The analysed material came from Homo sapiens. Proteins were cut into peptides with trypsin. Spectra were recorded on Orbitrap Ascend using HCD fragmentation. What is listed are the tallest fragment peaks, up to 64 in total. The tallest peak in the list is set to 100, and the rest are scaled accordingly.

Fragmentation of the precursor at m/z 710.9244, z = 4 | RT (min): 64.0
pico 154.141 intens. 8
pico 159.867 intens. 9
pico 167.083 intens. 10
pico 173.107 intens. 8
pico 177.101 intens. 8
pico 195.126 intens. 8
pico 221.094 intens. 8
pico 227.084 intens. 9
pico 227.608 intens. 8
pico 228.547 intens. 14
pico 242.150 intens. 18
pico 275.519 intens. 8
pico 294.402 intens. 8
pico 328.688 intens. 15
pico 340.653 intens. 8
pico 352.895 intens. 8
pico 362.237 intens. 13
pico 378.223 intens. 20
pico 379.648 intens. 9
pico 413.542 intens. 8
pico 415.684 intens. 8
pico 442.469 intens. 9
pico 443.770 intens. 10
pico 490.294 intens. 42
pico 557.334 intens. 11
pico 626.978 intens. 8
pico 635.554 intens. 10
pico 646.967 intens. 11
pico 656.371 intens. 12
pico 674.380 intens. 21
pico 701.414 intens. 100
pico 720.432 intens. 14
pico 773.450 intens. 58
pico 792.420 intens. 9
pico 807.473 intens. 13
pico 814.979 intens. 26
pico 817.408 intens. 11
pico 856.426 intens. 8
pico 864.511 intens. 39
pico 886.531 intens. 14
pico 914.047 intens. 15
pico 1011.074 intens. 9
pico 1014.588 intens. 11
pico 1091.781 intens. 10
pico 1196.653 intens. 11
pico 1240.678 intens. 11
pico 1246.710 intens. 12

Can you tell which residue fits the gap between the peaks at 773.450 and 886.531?
The two peaks differ by 113.081; this matches leucine or isoleucine (L/I), residue mass 113.084.

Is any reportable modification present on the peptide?
Yes. On the peptide: a TMTpro tag on the N-terminus, carbamidomethylation on C19 and a TMTpro tag on K20.

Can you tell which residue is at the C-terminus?
The residue is lysine (K).

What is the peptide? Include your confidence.
[TMTpro]-GQPSVLQVVNLPIVERPVC[Carbamidomethyl]K[TMTpro]
How sure: 0.99

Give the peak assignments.
  242.150 internal LQ
  362.237 b1+
  490.294 b2+
  656.371 b4-H2O+
  674.380 b4+
  701.414 y9++
  773.450 b5+
  807.473 y4+
  814.979 y11++
  864.511 y12++
  886.531 b6+
  914.047 y13++
  1014.588 b7+

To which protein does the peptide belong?
Prothrombin (F2, P00734), residues 518 to 537.